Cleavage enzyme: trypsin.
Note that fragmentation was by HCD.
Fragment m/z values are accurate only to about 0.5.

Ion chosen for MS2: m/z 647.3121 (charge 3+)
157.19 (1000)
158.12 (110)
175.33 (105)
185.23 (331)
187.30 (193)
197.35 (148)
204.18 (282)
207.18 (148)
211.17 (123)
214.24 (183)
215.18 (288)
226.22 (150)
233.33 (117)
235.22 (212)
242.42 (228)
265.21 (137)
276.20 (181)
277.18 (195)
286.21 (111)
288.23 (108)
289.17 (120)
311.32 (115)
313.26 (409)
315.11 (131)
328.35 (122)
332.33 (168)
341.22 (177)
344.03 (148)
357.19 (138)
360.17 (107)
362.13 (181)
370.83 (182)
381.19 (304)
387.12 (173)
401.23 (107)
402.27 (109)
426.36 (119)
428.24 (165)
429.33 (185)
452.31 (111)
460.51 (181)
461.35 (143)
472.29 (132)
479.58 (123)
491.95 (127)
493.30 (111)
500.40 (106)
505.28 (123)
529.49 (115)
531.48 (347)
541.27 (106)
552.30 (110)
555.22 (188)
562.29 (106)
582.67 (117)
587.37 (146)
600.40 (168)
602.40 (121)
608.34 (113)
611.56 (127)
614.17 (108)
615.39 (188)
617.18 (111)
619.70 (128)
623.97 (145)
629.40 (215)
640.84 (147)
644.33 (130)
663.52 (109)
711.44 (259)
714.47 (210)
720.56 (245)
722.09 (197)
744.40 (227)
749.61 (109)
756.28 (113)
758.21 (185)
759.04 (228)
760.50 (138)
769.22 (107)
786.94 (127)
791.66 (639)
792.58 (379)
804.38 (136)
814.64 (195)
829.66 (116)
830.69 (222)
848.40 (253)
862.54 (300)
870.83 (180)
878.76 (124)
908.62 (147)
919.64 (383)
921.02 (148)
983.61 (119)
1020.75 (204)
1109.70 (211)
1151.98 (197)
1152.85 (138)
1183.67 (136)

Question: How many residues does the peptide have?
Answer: Length: 17 residues.

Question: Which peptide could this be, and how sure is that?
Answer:
1. ALQLAYEMTAHNTYEGK [99%]

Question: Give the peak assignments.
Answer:
157.19	a2
185.23	b2
204.18	y2
313.26	b3
426.36	b4
460.51	y8²⁺
615.39	b11²⁺
640.84	y11²⁺
711.44	y6
758.21	y13²⁺
804.38	b14²⁺
814.64	y14²⁺
848.40	y7
878.76	y15²⁺
919.64	y8

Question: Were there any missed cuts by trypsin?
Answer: It has none.

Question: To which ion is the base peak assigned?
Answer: The peak at m/z 157.19 comes from a2, that is, the first 2 residues (AL), charge 1+, minus CO.

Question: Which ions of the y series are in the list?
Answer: y2, y6, y7, y8, y11, y13, y14 and y15.

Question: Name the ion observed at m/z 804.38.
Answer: The signal at m/z 804.38 corresponds to b14²⁺, namely the first 14 residues (ALQLAYEMTAHNTY), charge 2+.